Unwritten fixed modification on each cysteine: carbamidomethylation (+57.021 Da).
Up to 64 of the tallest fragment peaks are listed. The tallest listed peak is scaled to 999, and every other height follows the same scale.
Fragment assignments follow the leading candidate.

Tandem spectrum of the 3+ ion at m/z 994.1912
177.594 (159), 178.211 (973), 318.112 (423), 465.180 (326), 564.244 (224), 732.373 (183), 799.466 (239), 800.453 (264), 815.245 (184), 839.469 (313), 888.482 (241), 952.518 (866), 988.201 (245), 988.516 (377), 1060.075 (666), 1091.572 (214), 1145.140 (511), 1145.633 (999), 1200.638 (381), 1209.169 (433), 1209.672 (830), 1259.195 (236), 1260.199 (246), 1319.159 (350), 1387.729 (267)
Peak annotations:
y6	799.466
y15++	952.518
y17++ +SK	1060.075
y19++ +GL	1145.140
y20++ +Q	1209.169
b3 +GME	318.112
b4 +F	465.180
b5 +V	564.244
b13	1387.729
b19++	1091.572
y20-NH3++	1200.638
precursor-H2O+++	988.201
precursor-NH3+++	988.516
y19++ isotope	1145.633
y20++ isotope	1209.672
Candidate sequences:
* GMEFVQGLSKPGRPHQWVFPK[GG]DVVK (low, 45%)
* GMEFVQGLSKPGRPHQWVFPKDVVK[GG] (low, 40%)
Positional isomers that this scan does not fully resolve.
From protein: E3 ubiquitin-protein ligase RNF213 (RNF213, Q63HN8) | Protein's organism: Homo sapiens | Observed mass: 2979.552 Da

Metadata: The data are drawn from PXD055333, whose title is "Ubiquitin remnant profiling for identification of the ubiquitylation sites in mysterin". Organism: Homo sapiens. Sample details: strain: HEK293T; material: cells; genotype: mysterin wild type overexpression; extract: K-ε-GG ubiquitin remnant peptide enrichment. Protease for the digest: trypsin. For these measurements the instrument was Orbitrap Fusion Lumos and fragmentation was done by HCD.